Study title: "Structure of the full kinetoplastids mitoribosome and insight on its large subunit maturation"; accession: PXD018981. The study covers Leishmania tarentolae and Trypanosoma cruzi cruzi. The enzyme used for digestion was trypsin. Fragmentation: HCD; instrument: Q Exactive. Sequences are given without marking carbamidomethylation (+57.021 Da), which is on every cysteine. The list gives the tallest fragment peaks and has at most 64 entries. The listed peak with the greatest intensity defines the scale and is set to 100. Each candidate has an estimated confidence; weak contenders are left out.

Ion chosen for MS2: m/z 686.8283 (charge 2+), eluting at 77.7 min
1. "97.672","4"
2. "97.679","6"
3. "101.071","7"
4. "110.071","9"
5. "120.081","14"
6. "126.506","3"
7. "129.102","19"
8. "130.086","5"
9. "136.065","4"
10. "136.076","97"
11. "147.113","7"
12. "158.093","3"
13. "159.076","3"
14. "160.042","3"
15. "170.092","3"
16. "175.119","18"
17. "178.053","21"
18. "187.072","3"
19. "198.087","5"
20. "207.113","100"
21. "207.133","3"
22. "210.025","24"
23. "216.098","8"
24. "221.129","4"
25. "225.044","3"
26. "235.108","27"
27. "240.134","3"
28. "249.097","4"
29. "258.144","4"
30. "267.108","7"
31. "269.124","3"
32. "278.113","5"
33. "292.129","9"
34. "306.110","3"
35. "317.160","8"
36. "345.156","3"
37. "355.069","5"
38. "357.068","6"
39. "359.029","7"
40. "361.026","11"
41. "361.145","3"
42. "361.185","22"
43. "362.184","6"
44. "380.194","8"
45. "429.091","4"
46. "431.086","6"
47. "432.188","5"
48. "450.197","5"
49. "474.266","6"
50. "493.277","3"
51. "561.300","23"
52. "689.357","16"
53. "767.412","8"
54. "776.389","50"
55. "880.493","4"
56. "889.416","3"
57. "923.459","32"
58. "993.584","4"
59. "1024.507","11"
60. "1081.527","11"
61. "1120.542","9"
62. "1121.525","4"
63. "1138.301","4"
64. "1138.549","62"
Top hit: AYGGTFSQSIGER (99%)
Modified residues: none
Calculated mass: 1371.6419 Da
Precursor mass error: +0.1 ppm
Cleavages seen: 10 of 12
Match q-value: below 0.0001
Source protein: Dead/DEAH box helicase-like protein (LtaPh_0908600, A0A640KF27)
Organism: Leishmania tarentolae
Stretches of unproven order: A1-Y2, G11-E12
Matched peaks: 175.119 -> y1, 361.185 -> y3, 474.266 -> y4, 561.300 -> y5, 689.357 -> y6, 776.389 -> y7, 923.459 -> y8, 1024.507 -> y9, 1081.527 -> y10, 1138.549 -> y11, 235.108 -> b2, 292.129 -> b3, 450.197 -> b5, 158.093 -> y1-NH3, 1120.542 -> y11-H2O, 1121.525 -> y11-NH3, 432.188 -> b5-H2O, 207.113 -> a2, 159.076 -> int(GT), 187.072 -> int(GE), 198.087 -> int(SQ-H2O), 216.098 -> int(SQ), 240.134 -> int(SIG-H2O), 258.144 -> int(SIG), 278.113 -> int(YGG), 101.071 -> imm Q, 120.081 -> imm F, 136.076 -> imm Y